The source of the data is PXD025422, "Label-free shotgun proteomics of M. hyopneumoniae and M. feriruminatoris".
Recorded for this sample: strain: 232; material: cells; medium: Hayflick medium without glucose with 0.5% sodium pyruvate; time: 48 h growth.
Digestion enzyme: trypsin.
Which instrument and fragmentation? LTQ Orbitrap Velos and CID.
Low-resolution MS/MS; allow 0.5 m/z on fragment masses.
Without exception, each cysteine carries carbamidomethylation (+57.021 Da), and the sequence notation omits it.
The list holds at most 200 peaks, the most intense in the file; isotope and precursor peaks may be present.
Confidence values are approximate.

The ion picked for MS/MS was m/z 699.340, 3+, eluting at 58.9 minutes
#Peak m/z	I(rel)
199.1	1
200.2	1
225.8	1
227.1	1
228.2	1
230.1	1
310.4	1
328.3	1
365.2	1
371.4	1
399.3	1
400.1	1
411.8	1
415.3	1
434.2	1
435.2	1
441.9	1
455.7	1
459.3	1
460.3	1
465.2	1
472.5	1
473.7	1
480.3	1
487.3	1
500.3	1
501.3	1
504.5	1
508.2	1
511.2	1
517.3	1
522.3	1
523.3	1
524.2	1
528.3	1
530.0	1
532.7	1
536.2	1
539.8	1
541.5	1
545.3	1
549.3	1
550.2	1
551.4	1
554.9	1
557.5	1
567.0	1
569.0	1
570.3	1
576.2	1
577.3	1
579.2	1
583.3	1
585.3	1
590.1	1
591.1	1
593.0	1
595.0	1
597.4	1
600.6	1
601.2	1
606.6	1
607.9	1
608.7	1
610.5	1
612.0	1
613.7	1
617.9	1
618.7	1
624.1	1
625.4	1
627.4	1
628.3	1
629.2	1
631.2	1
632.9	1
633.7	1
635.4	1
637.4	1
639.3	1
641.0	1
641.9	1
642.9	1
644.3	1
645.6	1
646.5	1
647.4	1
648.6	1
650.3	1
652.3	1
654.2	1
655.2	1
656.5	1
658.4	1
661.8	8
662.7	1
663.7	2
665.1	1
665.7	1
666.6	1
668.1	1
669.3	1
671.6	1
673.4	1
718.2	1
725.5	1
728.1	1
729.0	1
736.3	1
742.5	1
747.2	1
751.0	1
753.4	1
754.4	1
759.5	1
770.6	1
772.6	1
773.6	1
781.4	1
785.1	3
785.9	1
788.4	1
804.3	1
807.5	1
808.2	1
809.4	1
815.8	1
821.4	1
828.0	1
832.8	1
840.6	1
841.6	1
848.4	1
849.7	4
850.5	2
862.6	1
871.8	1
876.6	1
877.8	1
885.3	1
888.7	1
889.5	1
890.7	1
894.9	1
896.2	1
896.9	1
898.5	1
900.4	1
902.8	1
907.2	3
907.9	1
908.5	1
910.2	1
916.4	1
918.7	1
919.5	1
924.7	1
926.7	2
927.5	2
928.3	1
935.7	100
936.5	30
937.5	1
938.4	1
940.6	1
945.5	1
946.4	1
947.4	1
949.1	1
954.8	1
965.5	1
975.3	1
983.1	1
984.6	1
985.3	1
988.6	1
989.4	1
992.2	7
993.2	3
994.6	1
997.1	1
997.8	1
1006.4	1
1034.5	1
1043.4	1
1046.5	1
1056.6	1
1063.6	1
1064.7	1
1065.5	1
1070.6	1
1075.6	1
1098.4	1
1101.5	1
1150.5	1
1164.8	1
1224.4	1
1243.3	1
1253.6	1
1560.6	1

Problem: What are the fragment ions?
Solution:
y12^2: 785.1
y13^2 +E: 849.7
y14^2 +D: 907.2
y16^2 +IG: 992.2
y16^3: 661.8
y15^2 or y7: 935.7

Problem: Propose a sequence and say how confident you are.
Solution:
  IIGDENEFDQNNRLQYK (confidence 99%)

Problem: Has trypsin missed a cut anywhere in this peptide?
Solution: 1; cleavage was missed after R13.

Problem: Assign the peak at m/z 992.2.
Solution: That's y16^2 at m/z 992.2, in other words the last 16 residues (IGDENEFDQNNRLQYK), charge 2+.